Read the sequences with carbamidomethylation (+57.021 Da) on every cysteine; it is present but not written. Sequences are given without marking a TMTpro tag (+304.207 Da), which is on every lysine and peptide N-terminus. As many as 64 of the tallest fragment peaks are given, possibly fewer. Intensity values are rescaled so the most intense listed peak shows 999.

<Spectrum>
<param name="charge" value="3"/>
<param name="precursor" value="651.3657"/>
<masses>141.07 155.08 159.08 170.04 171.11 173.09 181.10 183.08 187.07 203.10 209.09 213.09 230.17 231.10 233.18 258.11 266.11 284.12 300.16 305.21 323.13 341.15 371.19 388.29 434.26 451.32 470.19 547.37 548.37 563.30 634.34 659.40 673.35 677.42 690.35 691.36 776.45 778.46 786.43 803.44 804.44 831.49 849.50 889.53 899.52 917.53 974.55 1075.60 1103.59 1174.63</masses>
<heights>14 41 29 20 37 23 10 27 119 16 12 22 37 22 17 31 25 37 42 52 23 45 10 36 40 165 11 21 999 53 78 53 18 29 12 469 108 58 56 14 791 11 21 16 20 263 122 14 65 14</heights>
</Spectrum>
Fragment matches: {"y2": 548.37, "b5": 804.44, "b4": 691.36, "b6": 917.53, "y1": 451.32, "b7": 974.55, "int GE": 187.07, "a5": 776.45, "b3": 634.34, "b8": 1103.59, "y4": 778.46, "b5-H2O": 786.43, "b2": 563.30, "y3-H2O": 659.40, "intact tag": 305.21, "int LGE": 300.16, "int AT-H2O": 155.08, "b1": 434.26, "int GL": 171.11, "int EAG": 258.11, "y3": 677.42, "int GE-CO": 159.08, "int AT": 173.09, "int TE-H2O": 213.09, "int TE": 231.10, "y5": 849.50, "b6-H2O": 899.52, "b4-H2O": 673.35, "int TE-CO": 203.10, "a6": 889.53, "a8": 1075.60, "b9": 1174.63, "y5-H2O": 831.49, "int EAGL": 371.19}
Peptide: EEAGLLGEATEPK (99%)
Modifications: only the fixed ones; Calculated monoisotopic mass: 1951.0759 Da; Precursor error: -0.3 ppm; Intensity explained: 91%; Backbone bonds with an ion: 12 of 12; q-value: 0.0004; Source protein: Microtubule-associated protein (MAP4, A0A9F5IVT9); Residues: 2014-2026; Observed mass: 1951.075 Da; Stretches of unproven order: none

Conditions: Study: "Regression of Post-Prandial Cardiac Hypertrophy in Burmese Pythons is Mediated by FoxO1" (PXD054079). Sample: Python bivittatus. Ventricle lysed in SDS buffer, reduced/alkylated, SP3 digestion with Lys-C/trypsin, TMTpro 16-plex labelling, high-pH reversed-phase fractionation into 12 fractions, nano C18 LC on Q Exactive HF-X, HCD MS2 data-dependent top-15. Sample conditions: material: heart ventricle tissue; mixed: pooled feeding timepoints (TMT multiplex). Protein cleavage by trypsin. Acquisition was done on Q Exactive HF-X. Multiply charged fragments may be listed at their singly charged m/z, since the data were charge-deconvoluted.